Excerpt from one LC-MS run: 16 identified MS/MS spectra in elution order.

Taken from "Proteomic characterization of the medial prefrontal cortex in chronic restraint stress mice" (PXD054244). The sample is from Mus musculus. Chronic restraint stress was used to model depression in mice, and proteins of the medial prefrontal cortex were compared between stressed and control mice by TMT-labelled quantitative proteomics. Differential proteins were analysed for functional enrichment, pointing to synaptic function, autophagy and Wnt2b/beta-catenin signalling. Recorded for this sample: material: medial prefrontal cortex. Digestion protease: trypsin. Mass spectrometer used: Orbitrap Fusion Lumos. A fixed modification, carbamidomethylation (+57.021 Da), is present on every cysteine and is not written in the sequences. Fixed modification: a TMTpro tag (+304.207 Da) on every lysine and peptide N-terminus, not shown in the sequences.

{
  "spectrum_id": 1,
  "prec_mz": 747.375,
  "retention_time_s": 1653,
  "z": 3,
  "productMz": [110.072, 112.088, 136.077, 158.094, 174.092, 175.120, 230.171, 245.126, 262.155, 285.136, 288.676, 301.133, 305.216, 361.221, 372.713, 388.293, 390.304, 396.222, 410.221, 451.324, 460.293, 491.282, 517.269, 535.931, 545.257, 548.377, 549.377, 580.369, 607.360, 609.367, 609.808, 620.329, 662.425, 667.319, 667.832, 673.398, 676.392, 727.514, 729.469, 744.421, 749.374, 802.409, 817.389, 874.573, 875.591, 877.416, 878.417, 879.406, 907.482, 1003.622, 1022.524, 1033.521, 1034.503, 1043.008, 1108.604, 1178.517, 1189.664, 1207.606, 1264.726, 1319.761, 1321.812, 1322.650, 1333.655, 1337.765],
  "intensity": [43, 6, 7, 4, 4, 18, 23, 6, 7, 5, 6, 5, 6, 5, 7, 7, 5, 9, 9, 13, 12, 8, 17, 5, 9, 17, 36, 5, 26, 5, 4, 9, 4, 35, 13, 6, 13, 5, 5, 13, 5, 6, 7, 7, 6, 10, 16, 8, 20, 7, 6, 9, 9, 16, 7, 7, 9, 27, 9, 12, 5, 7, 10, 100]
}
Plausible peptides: {"RDNEVDGQDYHFVVSR": 0.99}
Marked peaks: [(175.120, "y1"), (262.155, "y2"), (361.221, "y3"), (460.293, "y4"), (607.360, "y5"), (744.421, "y6"), (372.713, "y6^2"), (907.482, "y7"), (1022.524, "y8"), (1207.606, "y10"), (288.676, "b2^2"), (410.221, "b4^2"), (1033.521, "b6"), (517.269, "b6^2"), (609.808, "b8^2"), (1333.655, "b9"), (667.319, "b9^2"), (817.389, "b11^2"), (158.094, "y1-NH3"), (245.126, "y2-NH3"), (802.409, "b4-NH3"), (110.072, "immonium H"), (112.088, "immonium R-NH3"), (136.077, "immonium Y"), (305.216, "tag ion")]

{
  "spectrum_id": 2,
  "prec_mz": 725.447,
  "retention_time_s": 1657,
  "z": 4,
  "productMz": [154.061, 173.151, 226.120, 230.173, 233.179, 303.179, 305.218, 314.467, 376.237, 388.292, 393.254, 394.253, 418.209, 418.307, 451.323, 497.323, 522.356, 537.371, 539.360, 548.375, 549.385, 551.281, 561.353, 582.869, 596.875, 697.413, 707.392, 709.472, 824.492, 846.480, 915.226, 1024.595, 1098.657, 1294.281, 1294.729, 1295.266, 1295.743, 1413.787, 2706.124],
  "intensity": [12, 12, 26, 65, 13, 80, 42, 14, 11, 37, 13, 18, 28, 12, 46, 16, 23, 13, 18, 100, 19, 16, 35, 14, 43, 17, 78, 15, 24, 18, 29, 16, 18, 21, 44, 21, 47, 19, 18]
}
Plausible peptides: {"KQQQALEEQGLGKPK": 0.90}
Marked peaks: [(451.323, "y1"), (548.375, "y2"), (497.323, "b3^2"), (561.353, "b4^2"), (596.875, "b5^2"), (846.480, "b9^2"), (305.218, "tag ion")]

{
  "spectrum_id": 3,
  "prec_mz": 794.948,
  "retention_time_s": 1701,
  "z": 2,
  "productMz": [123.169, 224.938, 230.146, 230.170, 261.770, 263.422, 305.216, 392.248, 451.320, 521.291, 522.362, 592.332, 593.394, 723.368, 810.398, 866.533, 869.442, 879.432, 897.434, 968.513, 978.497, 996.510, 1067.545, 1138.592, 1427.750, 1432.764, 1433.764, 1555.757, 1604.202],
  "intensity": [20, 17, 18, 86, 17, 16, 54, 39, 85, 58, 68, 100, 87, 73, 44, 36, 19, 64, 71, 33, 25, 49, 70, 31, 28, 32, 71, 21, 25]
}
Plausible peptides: {"SEAMSSVAAK": 0.99}
Marked peaks: [(451.320, "y1"), (522.362, "y2"), (593.394, "y3"), (866.533, "y6"), (392.248, "b1"), (521.291, "b2"), (592.332, "b3"), (723.368, "b4"), (810.398, "b5"), (897.434, "b6"), (996.510, "b7"), (1067.545, "b8"), (1138.592, "b9"), (879.432, "b6-H2O"), (978.497, "b7-H2O"), (869.442, "a6"), (968.513, "a7"), (305.216, "tag ion")]

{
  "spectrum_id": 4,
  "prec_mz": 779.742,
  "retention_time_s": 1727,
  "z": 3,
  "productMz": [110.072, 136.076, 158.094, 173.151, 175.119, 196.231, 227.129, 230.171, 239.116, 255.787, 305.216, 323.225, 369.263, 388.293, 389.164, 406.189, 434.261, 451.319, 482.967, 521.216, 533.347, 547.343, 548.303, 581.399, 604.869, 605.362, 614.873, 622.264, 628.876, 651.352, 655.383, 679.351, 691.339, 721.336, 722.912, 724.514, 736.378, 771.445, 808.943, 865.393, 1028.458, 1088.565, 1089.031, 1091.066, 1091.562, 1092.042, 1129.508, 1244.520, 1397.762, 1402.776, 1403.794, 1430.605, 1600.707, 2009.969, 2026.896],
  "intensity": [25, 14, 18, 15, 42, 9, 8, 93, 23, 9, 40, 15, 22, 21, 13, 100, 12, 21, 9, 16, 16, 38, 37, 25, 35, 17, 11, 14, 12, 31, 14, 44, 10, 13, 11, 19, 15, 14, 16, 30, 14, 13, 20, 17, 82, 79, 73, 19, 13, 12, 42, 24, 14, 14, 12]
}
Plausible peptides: {"KGLGEDTYSGVTDCAR": 0.99}
Marked peaks: [(175.119, "y1"), (406.189, "y3"), (521.216, "y4"), (622.264, "y5"), (721.336, "y6"), (865.393, "y8"), (1028.458, "y9"), (1129.508, "y10"), (1244.520, "y11"), (1430.605, "y13"), (1600.707, "y15"), (369.263, "b1^2"), (547.343, "b5^2"), (604.869, "b6^2"), (655.383, "b7^2"), (808.943, "b10^2"), (158.094, "y1-NH3"), (389.164, "y3-NH3"), (771.445, "b9-H2O^2"), (136.076, "immonium Y"), (305.216, "tag ion")]

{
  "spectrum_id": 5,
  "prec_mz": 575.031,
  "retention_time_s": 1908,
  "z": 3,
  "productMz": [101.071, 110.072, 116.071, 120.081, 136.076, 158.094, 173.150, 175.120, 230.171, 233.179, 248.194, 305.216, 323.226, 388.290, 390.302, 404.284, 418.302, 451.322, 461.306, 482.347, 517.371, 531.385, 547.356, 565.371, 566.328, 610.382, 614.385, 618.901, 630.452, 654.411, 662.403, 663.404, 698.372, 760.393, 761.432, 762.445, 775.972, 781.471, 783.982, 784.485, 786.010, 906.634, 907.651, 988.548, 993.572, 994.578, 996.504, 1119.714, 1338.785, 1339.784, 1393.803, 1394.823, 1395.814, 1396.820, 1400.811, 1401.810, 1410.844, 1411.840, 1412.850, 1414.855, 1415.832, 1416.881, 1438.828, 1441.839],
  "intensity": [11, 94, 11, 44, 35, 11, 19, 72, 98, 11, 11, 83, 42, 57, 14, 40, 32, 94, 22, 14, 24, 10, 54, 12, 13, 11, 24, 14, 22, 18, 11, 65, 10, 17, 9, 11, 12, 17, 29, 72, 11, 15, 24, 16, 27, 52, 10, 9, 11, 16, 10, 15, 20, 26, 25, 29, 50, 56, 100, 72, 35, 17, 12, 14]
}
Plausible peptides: {"LLKGESALQR": 0.90}
Marked peaks: [(175.120, "y1"), (760.393, "y7"), (418.302, "b1"), (531.385, "b2"), (482.347, "b3^2"), (618.901, "b6^2"), (654.411, "b7^2"), (158.094, "y1-NH3"), (610.382, "b6-NH3^2"), (390.302, "a1"), (101.071, "immonium Q"), (305.216, "tag ion")]

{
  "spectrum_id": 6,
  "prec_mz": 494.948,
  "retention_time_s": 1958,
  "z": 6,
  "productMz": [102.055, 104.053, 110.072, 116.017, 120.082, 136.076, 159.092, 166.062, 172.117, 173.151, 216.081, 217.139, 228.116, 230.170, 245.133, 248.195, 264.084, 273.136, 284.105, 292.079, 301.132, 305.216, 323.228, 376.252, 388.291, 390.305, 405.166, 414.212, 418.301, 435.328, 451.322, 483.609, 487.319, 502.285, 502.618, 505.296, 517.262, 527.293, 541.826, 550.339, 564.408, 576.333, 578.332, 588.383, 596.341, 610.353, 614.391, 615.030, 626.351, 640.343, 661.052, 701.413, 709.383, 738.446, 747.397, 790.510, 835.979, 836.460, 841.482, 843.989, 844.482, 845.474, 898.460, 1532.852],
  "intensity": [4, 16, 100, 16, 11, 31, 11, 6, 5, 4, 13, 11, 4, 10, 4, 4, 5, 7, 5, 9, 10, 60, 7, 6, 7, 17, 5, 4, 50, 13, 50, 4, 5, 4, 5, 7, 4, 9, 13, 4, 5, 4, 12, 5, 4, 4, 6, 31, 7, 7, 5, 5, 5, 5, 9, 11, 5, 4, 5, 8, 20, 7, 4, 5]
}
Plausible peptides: {"LCMLYHPDKHRDPELK": 0.90}
Marked peaks: [(451.322, "y1"), (564.408, "y2"), (790.510, "y4"), (615.030, "y10^3"), (418.301, "b1"), (578.332, "b2"), (390.305, "a1"), (550.339, "a2"), (217.139, "internal-ML-CO"), (245.133, "internal-ML"), (264.084, "internal-CM-CO"), (273.136, "internal-YH-CO"), (292.079, "internal-CM"), (301.132, "internal-YH"), (405.166, "internal-CML"), (102.055, "immonium E"), (104.053, "immonium M"), (110.072, "immonium H"), (136.076, "immonium Y"), (305.216, "tag ion")]

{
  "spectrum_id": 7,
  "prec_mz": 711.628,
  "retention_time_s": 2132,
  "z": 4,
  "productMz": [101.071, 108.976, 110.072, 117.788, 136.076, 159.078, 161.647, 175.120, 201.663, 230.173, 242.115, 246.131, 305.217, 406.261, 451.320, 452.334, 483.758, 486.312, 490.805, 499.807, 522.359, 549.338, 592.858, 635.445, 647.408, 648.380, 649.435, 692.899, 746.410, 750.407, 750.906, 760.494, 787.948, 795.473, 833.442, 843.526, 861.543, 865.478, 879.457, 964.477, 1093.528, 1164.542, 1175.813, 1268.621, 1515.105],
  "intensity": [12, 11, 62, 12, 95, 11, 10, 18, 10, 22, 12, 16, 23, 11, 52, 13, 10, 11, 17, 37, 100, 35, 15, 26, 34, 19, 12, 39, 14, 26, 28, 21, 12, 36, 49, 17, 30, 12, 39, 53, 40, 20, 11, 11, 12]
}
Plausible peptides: {"TLQITHVSEADSGNYQCIAK": 0.99}
Marked peaks: [(451.320, "y1"), (522.359, "y2"), (635.445, "y3"), (795.473, "y4"), (406.261, "b1"), (647.408, "b3"), (760.494, "b4"), (861.543, "b5"), (499.807, "b6^2"), (549.338, "b7^2"), (592.858, "b8^2"), (692.899, "b10^2"), (750.407, "b11^2"), (879.457, "b14^2"), (843.526, "b5-H2O"), (490.805, "b6-H2O^2"), (648.380, "b9-H2O^2"), (101.071, "immonium Q"), (110.072, "immonium H"), (136.076, "immonium Y"), (305.217, "tag ion"), (750.906, "b11^2 isotope")]

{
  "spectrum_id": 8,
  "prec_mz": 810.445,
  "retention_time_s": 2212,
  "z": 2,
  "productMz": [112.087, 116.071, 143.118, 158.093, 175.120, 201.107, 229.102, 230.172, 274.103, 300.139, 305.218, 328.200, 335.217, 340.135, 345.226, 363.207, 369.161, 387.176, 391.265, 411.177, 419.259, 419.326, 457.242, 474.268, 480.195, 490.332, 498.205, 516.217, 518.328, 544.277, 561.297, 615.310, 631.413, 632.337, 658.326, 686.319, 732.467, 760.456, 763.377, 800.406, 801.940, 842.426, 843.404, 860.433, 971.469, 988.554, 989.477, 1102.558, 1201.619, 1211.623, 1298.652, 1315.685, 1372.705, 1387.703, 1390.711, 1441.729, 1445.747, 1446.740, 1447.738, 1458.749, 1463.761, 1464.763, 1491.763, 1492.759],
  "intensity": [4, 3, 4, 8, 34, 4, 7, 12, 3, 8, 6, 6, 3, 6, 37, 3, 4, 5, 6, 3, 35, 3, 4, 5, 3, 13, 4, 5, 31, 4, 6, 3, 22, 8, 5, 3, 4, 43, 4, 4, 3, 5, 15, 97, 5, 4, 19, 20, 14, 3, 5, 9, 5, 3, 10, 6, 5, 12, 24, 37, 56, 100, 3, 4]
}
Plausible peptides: {"NVIEPMASEGLR": 0.99}
Marked peaks: [(175.120, "y1"), (345.226, "y3"), (474.268, "y4"), (561.297, "y5"), (632.337, "y6"), (763.377, "y7"), (860.433, "y8"), (989.477, "y9"), (1102.558, "y10"), (1201.619, "y11"), (419.259, "b1"), (518.328, "b2"), (631.413, "b3"), (760.456, "b4"), (988.554, "b6"), (158.093, "y1-NH3"), (328.200, "y3-NH3"), (457.242, "y4-NH3"), (544.277, "y5-NH3"), (615.310, "y6-NH3"), (842.426, "y8-H2O"), (843.404, "y8-NH3"), (971.469, "y9-H2O"), (391.265, "a1"), (490.332, "a2"), (801.940, "p-NH3^2"), (201.107, "internal-PM-CO"), (229.102, "internal-PM"), (274.103, "internal-SEG"), (300.139, "internal-PMA"), (516.217, "internal-PMASE"), (112.087, "immonium R-NH3"), (305.218, "tag ion")]

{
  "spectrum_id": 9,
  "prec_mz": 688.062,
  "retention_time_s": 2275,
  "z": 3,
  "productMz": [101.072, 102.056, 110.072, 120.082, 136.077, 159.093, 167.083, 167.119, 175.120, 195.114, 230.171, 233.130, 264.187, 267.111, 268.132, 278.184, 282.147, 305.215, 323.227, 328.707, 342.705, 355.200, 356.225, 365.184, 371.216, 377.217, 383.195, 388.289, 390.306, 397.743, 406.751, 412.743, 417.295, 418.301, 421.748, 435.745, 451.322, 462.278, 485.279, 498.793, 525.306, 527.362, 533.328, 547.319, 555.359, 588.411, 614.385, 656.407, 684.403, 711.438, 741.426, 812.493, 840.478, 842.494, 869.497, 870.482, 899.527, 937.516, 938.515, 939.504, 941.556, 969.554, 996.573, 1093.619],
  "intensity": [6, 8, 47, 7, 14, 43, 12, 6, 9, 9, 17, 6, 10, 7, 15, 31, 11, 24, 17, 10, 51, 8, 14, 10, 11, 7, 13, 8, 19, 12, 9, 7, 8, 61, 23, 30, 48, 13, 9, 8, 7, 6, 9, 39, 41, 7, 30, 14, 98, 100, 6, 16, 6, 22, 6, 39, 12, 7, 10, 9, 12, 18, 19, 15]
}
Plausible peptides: {"IHEWVPPSTPYK": 0.99}
Marked peaks: [(451.322, "y1"), (614.385, "y2"), (711.438, "y3"), (356.225, "y3^2"), (812.493, "y4"), (406.751, "y4^2"), (899.527, "y5"), (996.573, "y6"), (498.793, "y6^2"), (1093.619, "y7"), (547.319, "y7^2"), (418.301, "b1"), (555.359, "b2"), (278.184, "b2^2"), (684.403, "b3"), (342.705, "b3^2"), (870.482, "b4"), (435.745, "b4^2"), (969.554, "b5"), (485.279, "b5^2"), (397.743, "y4-H2O^2"), (390.306, "a1"), (527.362, "a2"), (656.407, "a3"), (842.494, "a4"), (941.556, "a5"), (167.119, "internal-PP-CO"), (195.114, "internal-PP"), (267.111, "internal-HE"), (282.147, "internal-PPS"), (383.195, "internal-PPST"), (102.056, "immonium E"), (110.072, "immonium H"), (136.077, "immonium Y"), (159.093, "immonium W"), (305.215, "tag ion")]

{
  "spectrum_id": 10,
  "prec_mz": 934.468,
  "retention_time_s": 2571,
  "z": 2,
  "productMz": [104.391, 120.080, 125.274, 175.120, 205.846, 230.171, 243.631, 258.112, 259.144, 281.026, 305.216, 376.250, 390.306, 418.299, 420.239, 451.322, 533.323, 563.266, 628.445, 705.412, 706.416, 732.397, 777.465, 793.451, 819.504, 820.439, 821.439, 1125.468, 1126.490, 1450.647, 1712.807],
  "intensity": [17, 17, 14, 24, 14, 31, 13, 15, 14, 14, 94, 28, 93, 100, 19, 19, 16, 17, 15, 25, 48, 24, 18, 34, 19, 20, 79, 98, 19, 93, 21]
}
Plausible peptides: {"IPIDSMTNEMEQR": 0.90}
Marked peaks: [(175.120, "y1"), (563.266, "y4"), (1125.468, "y9"), (1450.647, "y12"), (418.299, "b1"), (628.445, "b3"), (390.306, "a1"), (258.112, "internal-EQ"), (305.216, "tag ion")]

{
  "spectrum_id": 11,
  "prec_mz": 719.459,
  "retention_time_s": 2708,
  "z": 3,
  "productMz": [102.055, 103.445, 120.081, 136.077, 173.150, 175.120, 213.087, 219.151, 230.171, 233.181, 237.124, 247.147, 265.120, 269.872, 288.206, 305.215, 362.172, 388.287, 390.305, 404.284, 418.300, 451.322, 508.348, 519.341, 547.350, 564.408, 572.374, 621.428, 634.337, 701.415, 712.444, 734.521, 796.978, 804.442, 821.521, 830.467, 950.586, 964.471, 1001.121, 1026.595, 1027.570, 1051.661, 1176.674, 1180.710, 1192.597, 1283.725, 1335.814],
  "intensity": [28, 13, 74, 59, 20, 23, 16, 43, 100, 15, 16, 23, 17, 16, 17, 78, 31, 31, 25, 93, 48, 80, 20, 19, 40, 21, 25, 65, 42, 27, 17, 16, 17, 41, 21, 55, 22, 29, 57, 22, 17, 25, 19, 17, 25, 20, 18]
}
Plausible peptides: {"IENKIESIGLK": 0.99}
Marked peaks: [(451.322, "y1"), (564.408, "y2"), (621.428, "y3"), (734.521, "y4"), (950.586, "y6"), (418.300, "b1"), (547.350, "b2"), (1335.814, "b6"), (796.978, "b9^2"), (390.305, "a1"), (519.341, "a2"), (102.055, "immonium E"), (305.215, "tag ion")]

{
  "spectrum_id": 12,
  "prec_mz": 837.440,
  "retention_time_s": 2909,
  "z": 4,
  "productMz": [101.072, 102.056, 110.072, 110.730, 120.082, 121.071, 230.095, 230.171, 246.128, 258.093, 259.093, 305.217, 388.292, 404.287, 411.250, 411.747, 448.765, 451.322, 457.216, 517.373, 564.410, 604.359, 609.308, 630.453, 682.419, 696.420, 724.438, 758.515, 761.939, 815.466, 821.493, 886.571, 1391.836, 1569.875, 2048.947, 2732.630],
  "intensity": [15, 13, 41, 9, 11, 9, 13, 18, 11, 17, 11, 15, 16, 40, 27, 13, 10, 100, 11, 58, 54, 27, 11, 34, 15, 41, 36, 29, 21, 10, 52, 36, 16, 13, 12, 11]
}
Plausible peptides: {"VIIQQPTGLHMPMSMNELSNPCLK": 0.90}
Marked peaks: [(451.322, "y1"), (564.410, "y2"), (724.438, "y3"), (821.493, "y4"), (411.250, "y4^2"), (404.287, "b1"), (517.373, "b2"), (630.453, "b3"), (758.515, "b4"), (886.571, "b5"), (1391.836, "b10"), (696.420, "b10^2"), (761.939, "b11^2"), (230.095, "internal-PC-CO"), (258.093, "internal-PC"), (101.072, "immonium Q"), (102.056, "immonium E"), (110.072, "immonium H"), (305.217, "tag ion")]

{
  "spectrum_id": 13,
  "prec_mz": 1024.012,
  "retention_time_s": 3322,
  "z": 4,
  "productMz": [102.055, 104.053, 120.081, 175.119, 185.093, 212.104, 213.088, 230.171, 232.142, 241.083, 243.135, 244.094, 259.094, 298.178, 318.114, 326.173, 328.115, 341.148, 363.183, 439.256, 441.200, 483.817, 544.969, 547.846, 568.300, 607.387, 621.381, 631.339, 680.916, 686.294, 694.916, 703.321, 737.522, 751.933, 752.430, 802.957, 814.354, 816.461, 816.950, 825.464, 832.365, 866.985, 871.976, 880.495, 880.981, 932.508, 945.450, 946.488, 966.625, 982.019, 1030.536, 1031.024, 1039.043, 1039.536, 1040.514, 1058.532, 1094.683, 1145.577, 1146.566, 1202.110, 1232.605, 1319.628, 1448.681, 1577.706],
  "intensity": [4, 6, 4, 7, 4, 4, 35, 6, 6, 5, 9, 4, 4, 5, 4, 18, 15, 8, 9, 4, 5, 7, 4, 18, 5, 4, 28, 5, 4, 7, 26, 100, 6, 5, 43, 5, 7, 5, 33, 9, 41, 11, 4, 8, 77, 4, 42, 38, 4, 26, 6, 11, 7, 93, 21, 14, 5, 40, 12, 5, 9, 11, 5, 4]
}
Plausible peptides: {"KTQQFFDEQMADPDLLEESSSLLEPNEMGR": 0.99}
Marked peaks: [(175.119, "y1"), (232.142, "y2"), (363.183, "y3"), (703.321, "y6"), (832.365, "y7"), (945.450, "y8"), (1058.532, "y9"), (1145.577, "y10"), (1232.605, "y11"), (1319.628, "y12"), (1448.681, "y13"), (1577.706, "y14"), (737.522, "b1"), (966.625, "b3"), (483.817, "b3^2"), (1094.683, "b4"), (547.846, "b4^2"), (621.381, "b5^2"), (694.916, "b6^2"), (752.430, "b7^2"), (816.950, "b8^2"), (880.981, "b9^2"), (982.019, "b11^2"), (1039.536, "b12^2"), (1202.110, "b15^2"), (686.294, "y6-NH3"), (814.354, "y7-H2O"), (1040.514, "y9-H2O"), (871.976, "b9-H2O^2"), (1030.536, "b12-H2O^2"), (1031.024, "b12-NH3^2"), (185.093, "internal-DP-CO"), (212.104, "internal-PN"), (213.088, "internal-DP"), (241.083, "internal-EE-H2O"), (243.135, "internal-LE"), (244.094, "internal-NE"), (259.094, "internal-EE"), (318.114, "internal-MAD"), (326.173, "internal-PDL"), (328.115, "internal-DPD"), (341.148, "internal-EPN"), (439.256, "internal-PDLL"), (441.200, "internal-DPDL"), (568.300, "internal-PDLLE"), (102.055, "immonium E"), (104.053, "immonium M"), (120.081, "immonium F")]

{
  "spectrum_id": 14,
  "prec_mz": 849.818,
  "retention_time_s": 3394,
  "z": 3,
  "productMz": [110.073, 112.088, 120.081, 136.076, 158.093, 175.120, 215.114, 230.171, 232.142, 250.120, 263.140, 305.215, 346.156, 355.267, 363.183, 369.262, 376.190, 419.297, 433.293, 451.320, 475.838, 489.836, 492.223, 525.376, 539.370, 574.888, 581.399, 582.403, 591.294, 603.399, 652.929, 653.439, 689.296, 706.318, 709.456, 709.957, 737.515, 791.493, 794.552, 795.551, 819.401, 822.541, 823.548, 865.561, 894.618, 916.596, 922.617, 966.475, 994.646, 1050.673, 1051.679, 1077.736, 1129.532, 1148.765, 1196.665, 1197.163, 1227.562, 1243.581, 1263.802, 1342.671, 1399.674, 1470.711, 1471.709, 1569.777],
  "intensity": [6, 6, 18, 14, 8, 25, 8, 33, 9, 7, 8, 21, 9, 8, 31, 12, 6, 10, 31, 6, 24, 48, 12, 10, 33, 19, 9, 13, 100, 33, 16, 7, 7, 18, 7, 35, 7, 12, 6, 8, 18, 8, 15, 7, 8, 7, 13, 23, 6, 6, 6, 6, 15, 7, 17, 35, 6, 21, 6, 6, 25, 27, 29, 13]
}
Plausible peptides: {"KQLVAGVNYFLDVEMGR": 0.99}
Marked peaks: [(175.120, "y1"), (232.142, "y2"), (363.183, "y3"), (492.223, "y4"), (591.294, "y5"), (706.318, "y6"), (819.401, "y7"), (966.475, "y8"), (1129.532, "y9"), (1243.581, "y10"), (1399.674, "y12"), (1470.711, "y13"), (1569.777, "y14"), (737.515, "b1"), (369.262, "b1^2"), (433.293, "b2^2"), (489.836, "b3^2"), (1077.736, "b4"), (539.370, "b4^2"), (1148.765, "b5"), (574.888, "b5^2"), (603.399, "b6^2"), (652.929, "b7^2"), (709.957, "b8^2"), (791.493, "b9^2"), (158.093, "y1-NH3"), (215.114, "y2-NH3"), (346.156, "y3-NH3"), (689.296, "y6-NH3"), (376.190, "internal-FLD"), (112.088, "immonium R-NH3"), (120.081, "immonium F"), (136.076, "immonium Y"), (305.215, "tag ion"), (1471.709, "y13 isotope")]

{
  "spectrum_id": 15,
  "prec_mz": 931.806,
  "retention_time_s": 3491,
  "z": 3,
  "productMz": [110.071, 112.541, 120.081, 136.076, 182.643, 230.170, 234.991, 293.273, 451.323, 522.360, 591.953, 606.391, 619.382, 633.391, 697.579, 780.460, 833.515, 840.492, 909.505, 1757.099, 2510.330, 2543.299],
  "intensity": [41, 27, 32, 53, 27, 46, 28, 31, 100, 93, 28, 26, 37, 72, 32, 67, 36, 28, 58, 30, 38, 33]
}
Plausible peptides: {"TNLFEDDDDDEVDLFAIAK": 0.90}
Marked peaks: [(451.323, "y1"), (522.360, "y2"), (633.391, "b3"), (780.460, "b4"), (909.505, "b5"), (120.081, "immonium F")]

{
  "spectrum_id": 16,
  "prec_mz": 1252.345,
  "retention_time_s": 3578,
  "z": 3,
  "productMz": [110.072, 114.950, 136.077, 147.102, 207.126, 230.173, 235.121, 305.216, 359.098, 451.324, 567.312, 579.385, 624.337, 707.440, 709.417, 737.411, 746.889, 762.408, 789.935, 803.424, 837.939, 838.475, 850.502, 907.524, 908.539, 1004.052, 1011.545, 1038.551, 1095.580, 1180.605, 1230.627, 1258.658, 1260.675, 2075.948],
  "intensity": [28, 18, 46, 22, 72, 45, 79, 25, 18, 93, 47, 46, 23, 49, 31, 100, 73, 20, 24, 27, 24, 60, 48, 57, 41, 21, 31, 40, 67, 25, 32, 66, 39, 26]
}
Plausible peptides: {"FDGILGMGYPHISVNNVLPVFDNLMQQK": 0.99}
Marked peaks: [(451.324, "y1"), (579.385, "y2"), (707.440, "y3"), (838.475, "y4"), (762.408, "y10^2"), (567.312, "b2"), (624.337, "b3"), (737.411, "b4"), (850.502, "b5"), (907.524, "b6"), (1038.551, "b7"), (1095.580, "b8"), (1258.658, "b9"), (746.889, "b11^2"), (803.424, "b12^2"), (837.939, "b13-H2O^2"), (207.126, "internal-PH-CO"), (235.121, "internal-PH"), (110.072, "immonium H"), (136.077, "immonium Y"), (305.216, "tag ion")]